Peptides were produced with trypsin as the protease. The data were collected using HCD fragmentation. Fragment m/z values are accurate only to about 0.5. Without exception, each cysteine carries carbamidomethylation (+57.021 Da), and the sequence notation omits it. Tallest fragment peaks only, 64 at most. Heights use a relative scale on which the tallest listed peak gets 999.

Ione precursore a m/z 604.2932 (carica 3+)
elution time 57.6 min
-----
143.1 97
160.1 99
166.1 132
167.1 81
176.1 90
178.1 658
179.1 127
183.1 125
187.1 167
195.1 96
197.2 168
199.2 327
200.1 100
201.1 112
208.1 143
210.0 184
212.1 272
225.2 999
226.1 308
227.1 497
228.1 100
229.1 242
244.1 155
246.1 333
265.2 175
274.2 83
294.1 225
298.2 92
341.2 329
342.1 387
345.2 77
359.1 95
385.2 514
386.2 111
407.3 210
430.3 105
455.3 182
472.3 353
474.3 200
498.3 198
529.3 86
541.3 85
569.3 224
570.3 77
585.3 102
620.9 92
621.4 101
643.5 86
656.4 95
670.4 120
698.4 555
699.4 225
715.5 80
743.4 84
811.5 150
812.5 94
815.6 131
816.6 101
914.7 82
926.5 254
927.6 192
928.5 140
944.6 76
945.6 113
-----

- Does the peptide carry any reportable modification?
  Modifications to report: none.

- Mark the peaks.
  y2 = 246.1; y4 = 472.3; b2 = 225.2; b3 = 385.2; b4 = 498.3; b5 = 569.3; b6 = 698.4; b7 = 811.5; b8 = 926.5; b10^2+ = 585.3; b11^2+ = 620.9; a2 = 197.2; a5 = 541.3; b12^2+ or a6 = 670.4; b3 iso1 = 386.2; b5 iso1 = 570.3; b6 iso1 = 699.4; b7 iso1 = 812.5; b8 iso1 = 927.6

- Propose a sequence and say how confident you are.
  SHCIAEIDKDAVPENL
Estimated confidence: confident

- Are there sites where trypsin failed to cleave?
  No cut occurred after K9, so the count is 1.

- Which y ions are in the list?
  y2 and y4.